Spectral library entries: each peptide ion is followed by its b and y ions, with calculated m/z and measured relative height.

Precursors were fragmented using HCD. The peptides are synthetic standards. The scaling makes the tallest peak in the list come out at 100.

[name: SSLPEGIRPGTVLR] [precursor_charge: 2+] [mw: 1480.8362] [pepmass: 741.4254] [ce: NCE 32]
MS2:
484.804=100 "y9++"
175.119=83 "y1+"
642.393=50 "y6+"
597.851=40 "y11++"
1307.732=37 "b13+"
840.457=17 "b8+"
1194.695=13 "y11+"
654.393=12 "y12++"
175.071=10 "b2+"
697.909=8 "y13++"
288.203=5 "y2+"
399.751=5 "y7++"
288.155=3 "b3+"
456.293=3 "y8++"
798.494=2 "y7+"
545.341=2 "y5+"

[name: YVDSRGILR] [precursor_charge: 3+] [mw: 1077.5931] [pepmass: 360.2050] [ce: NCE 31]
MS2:
351.224=100 "y6++"
408.738=35 "y7++"
458.272=18 "y8++"
175.119=14 "y1+"
288.203=4 "y2+"
401.287=1 "y3+"
307.708=1 "y5++"
263.139=1 "b2+"
378.166=1 "b3+"
701.442=1 "y6+"

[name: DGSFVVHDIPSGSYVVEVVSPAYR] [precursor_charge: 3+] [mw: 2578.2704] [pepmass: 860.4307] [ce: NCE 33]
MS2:
692.373=100 "y6+"
593.304=89 "y5+"
970.463=82 "b9+"
920.484=79 "y8+"
1019.552=66 "y9+"
791.441=62 "y7+"
506.272=55 "y4+"
857.379=31 "b8+"
175.119=20 "y1+"
1298.601=18 "b13+"
1461.664=18 "b14+"
649.804=16 "b13++"
1118.620=13 "y10+"
780.870=12 "b15++"
731.336=9 "b14++"
1560.733=9 "b15+"
742.352=8 "b7+"
1211.569=6 "b12+"
830.404=5 "b16++"
1154.548=5 "b11+"
606.288=4 "b12++"
338.182=4 "y2+"
534.261=3 "b10++"
605.293=3 "b6+"
297.156=3 "y5++"
407.156=2 "b4+"
260.088=2 "b3+"

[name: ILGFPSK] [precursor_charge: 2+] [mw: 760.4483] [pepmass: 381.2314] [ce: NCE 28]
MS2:
331.198=100 "y3+"
147.113=16 "y1+"
234.145=9 "y2+"
615.350=6 "b6+"
528.318=3 "b5+"
431.265=3 "b4+"

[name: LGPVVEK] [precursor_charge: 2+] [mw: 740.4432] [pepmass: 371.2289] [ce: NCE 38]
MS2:
375.224=100 "y3+"
147.113=80 "y1+"
276.155=69 "y2+"
474.292=53 "y4+"
628.366=41 "y6+"
286.176=37 "y5++"
171.113=31 "b2+"
571.345=21 "y5+"
268.166=4 "b3+"

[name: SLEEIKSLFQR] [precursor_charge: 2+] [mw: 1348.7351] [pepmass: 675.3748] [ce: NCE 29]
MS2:
778.457=100 "y6+"
650.362=97 "y5+"
459.209=66 "b4+"
575.317=60 "y9++"
201.123=48 "b2+"
891.541=44 "y7+"
1149.626=30 "y9+"
330.166=29 "b3+"
1020.584=28 "y8+"
450.246=18 "y3+"
563.330=17 "y4+"
631.859=16 "y10++"
175.119=15 "y1+"
510.795=15 "y8++"
572.293=14 "b5+"
446.274=10 "y7++"
303.178=7 "y2+"
787.420=6 "b7+"
389.732=5 "y6++"
900.504=2 "b8+"
1175.631=2 "b10+"
1047.572=2 "b9+"
700.388=2 "b6+"

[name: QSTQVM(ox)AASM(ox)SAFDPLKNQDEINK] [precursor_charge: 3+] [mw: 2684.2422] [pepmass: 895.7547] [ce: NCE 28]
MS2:
1198.643=100 "y10+"
261.156=81 "y2+"
599.825=70 "y10++"
147.113=63 "y1+"
860.411=54 "y7+"
1071.496=44 "y19++"
216.098=25 "b2+"
962.459=23 "y17++"
445.204=18 "b4+"
988.506=18 "y8+"
374.240=17 "y3+"
926.941=17 "y16++"
1121.030=16 "y20++"
317.146=15 "b3+"
503.282=15 "y4+"

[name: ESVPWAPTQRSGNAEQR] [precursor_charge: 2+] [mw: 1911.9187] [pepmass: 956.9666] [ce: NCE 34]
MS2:
303.178=100 "y2+"
892.445=95 "y16++"
799.395=91 "y14++"
175.119=56 "y1+"
1610.756=38 "b15+"
622.311=26 "y11++"
657.829=18 "y12++"
217.082=17 "b2+"
1738.814=17 "b16+"
1243.614=16 "y11+"
761.354=16 "y7+"
523.260=16 "y9++"
674.322=16 "y6+"
1500.730=14 "y13+"

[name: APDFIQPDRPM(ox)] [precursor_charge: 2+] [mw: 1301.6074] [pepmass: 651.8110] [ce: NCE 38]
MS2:
631.287=100 "y5+"
284.124=84 "b3+"
759.345=41 "y6+"
431.193=37 "b4+"
263.106=29 "y2+"
872.429=23 "y7+"
169.097=20 "b2+"
419.207=19 "y3+"
1134.525=10 "y9+"
1019.498=8 "y8+"
544.277=8 "b5+"
166.053=5 "y1+"
534.234=4 "y4+"
672.335=2 "b6+"
316.147=1 "y5++"
1231.578=1 "y10+"
1040.516=1 "b9+"